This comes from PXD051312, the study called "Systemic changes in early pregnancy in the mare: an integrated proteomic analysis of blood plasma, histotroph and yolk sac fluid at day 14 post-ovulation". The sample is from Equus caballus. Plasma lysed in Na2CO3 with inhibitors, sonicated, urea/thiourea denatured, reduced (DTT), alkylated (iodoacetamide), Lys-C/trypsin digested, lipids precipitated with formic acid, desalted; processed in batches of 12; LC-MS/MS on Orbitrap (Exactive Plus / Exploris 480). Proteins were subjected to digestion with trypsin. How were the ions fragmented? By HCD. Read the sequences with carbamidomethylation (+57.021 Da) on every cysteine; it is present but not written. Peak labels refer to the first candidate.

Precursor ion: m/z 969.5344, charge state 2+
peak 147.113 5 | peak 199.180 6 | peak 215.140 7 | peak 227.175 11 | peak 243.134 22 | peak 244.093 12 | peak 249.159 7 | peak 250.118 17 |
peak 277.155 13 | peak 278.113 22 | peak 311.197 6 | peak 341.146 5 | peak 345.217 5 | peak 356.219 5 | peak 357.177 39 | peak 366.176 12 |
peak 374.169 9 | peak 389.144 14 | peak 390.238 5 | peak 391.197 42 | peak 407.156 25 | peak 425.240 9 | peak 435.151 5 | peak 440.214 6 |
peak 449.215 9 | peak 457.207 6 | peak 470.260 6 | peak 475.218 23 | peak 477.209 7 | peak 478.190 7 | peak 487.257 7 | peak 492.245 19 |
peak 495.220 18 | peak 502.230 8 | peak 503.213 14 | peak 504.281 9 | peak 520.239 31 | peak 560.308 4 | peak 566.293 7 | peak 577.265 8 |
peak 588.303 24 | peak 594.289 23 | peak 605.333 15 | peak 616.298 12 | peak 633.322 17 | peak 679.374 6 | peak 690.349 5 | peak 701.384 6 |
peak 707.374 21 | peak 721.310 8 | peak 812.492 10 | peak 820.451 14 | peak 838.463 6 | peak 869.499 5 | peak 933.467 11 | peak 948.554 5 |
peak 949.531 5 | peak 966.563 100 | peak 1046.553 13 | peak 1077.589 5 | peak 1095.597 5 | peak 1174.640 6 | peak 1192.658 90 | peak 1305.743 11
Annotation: 147.113 = y1 +K, 812.492 = y7, 869.499 = y8 +G, 966.563 = y9 +P, 1095.597 = y10 +E, 1192.658 = y11 +P, 1305.743 = y12 +I, 243.134 = b2 +LE, 357.177 = b3 +N, 520.239 = b4 +Y, 633.322 = b5 +L, 948.554 = y9-H2O, 949.531 = y9-NH3, 1077.589 = y10-H2O, 1174.640 = y11-H2O, 502.230 = b4-H2O, 503.213 = b4-NH3, 616.298 = b5-NH3, 215.140 = a2, 492.245 = a4, 605.333 = a5, 199.180 = int. LI-CO, 227.175 = int. LI, 244.093 = int. EN, 249.159 = int. YL-CO, 250.118 = int. NY-CO, 277.155 = int. YL, 278.113 = int. NY, 341.146 = int. PNE, 366.176 = int. PGPN, 389.144 = int. ENY-H2O, 390.238 = int. YLI, 391.197 = int. NYL, 407.156 = int. ENY, 440.214 = int. PNEV, 495.220 = int. PGPNE, 504.281 = int. NYLI, 594.289 = int. PGPNEV
Suggested sequence: LENYLIPEPGPNEVLLK [near certain, 99%]
Molecular formula: C90H144N20O27 | Theoretical neutral mass: 1937.0510 Da | Precursor error: +1.7 ppm | Backbone bonds with an ion: 10 of 16 | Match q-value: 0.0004 | Taxon: Equus caballus